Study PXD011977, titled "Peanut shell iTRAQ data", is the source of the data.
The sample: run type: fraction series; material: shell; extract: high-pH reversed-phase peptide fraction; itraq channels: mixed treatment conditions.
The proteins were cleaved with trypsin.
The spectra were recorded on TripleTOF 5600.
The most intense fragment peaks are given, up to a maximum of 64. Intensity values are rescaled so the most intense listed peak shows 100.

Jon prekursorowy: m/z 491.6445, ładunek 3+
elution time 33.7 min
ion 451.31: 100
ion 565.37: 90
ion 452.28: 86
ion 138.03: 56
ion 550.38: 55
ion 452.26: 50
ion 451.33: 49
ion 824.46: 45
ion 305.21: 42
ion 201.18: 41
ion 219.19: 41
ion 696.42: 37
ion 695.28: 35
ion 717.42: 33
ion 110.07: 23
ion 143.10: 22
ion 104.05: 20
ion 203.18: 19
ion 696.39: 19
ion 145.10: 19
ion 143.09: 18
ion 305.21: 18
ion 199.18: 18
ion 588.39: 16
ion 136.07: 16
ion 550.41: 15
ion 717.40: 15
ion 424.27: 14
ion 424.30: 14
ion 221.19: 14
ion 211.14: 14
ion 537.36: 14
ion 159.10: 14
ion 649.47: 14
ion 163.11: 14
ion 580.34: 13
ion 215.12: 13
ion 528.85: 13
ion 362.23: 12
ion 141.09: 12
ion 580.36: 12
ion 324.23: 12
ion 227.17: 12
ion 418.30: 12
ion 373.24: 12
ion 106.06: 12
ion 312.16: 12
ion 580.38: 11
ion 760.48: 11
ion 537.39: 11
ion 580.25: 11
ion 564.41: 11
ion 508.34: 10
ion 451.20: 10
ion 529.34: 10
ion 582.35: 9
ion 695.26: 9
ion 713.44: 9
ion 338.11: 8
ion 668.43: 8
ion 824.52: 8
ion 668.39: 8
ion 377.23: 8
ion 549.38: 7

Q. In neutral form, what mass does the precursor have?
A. Neutral mass: 1471.912 Da; formula: (m/z − 1.00728) × 3.

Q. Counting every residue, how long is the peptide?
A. 7 residues long.

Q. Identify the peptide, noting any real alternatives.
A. [+304.2054]-FLMQVVK[+304.2054]
Certainty: near certain, 99%

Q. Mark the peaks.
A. 451.33 (y1) | 452.28 (b1) | 537.36 (a2) | 550.38 (y2) | 565.37 (b2) | 649.47 (y3) | 696.42 (b3) | 760.48 (y4-NH3) | 824.46 (b4)

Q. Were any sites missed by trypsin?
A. No, none.

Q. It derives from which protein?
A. NADH:flavin oxidoreductase/NADH oxidase N-terminal domain-containing protein (Ahy_Scaffold9g108598, A0A444WMX5), residues 262 to 268.

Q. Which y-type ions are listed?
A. y1, y2 and y3.

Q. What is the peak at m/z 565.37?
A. Identity of m/z 565.37: b2 - the first 2 residues (FL), charge 1+.